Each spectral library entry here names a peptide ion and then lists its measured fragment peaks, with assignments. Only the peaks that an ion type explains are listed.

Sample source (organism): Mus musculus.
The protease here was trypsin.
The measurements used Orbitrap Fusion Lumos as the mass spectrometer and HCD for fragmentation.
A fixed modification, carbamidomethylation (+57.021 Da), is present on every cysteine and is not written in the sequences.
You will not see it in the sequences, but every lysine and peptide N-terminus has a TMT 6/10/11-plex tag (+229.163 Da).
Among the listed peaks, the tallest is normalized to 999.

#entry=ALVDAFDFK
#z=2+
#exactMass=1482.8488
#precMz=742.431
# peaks
1183.66(39)(y8) 1070.57(28)(y7) 971.50(102)(y6) 961.52(170)(b7) 856.47(141)(y5) 846.49(56)(b6) 818.50(48)(a6) 785.44(66)(y4)
699.42(135)(b5) 638.37(89)(y3) 628.39(482)(b4) 523.34(369)(y2) 513.36(156)(b3) 485.36(25)(a3) 414.29(396)(b2) 386.30(107)(a2)
376.28(201)(y1) 301.21(435)(b1) 273.21(196)(a1) 230.17(999)(tag ion) 120.08(44)(imm F)
Confidence in the match: high